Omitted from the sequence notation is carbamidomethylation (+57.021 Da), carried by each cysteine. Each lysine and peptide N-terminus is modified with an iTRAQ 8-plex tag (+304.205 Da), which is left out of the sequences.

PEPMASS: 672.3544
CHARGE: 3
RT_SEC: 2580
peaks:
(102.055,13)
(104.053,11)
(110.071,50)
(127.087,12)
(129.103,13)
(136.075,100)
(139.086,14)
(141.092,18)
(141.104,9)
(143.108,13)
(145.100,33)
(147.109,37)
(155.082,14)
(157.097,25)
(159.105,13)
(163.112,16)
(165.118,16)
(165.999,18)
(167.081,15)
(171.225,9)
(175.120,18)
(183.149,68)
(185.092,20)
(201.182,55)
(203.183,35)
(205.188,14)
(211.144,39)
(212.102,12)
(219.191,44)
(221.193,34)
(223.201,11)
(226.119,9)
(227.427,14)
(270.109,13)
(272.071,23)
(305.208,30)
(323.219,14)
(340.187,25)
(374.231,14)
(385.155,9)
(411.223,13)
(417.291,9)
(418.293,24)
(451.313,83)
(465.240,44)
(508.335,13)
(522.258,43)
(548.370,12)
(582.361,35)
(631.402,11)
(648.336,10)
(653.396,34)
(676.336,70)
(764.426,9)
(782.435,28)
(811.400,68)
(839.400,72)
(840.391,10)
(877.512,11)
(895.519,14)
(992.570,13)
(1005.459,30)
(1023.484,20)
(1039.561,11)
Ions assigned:
102.055: E immonium
104.053: M immonium
136.075: Y immonium
212.102: int GPG
340.187: int PLE
411.223: int PLEA
451.313: y1
465.240: b1
522.258: b2
582.361: y2
653.396: y3
676.336: b4
764.426: y4-H2O
782.435: y4
811.400: a5
839.400: b5
877.512: y5-H2O
895.519: y5
992.570: y6
1005.459: b7-H2O
1023.484: b7
Likeliest peptide: CGPGYPSPLEAMK
Certainty: 0.99
Next best: none
Theoretical neutral mass: 2014.0477 Da
Precursor mass error: -3.2 ppm
Intensity explained: 46%
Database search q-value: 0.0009

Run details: The sample derives from Capra hircus. Experimental condition: strain: Anhui white goat; material: ovary; itraq mix: prepubertal and pubertal ovaries. Enzyme used for proteolysis: trypsin. Data were collected on Q Exactive HF.